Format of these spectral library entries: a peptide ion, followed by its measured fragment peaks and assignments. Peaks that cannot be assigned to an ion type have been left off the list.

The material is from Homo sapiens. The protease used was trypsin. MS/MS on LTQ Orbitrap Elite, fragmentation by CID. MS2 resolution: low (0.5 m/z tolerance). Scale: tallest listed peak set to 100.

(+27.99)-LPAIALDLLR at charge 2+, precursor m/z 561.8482
mass=175.12;height=19 (y1)
mass=270.18;height=8 (y2-H2O)
mass=288.16;height=31 (y2)
mass=310.26;height=38 (b3)
mass=401.25;height=17 (y3)
mass=423.31;height=64 (b4)
mass=424.23;height=11 (b4 13C)
mass=491.47;height=41 (y9(2+))
mass=494.27;height=65 (b5)
mass=495.38;height=13 (b5 13C)
mass=516.36;height=69 (y4)
mass=552.93;height=50 (precursor-H2O(2+))
mass=607.31;height=41 (b6)
mass=629.43;height=61 (y5)
mass=630.57;height=12 (y5 13C)
mass=700.51;height=100 (y6)
mass=701.52;height=24 (y6 13C)
mass=813.61;height=16 (y7)
mass=814.72;height=8 (y7 13C)
mass=835.48;height=31 (b8)
mass=948.54;height=35 (b9)
Reliability: fairly confident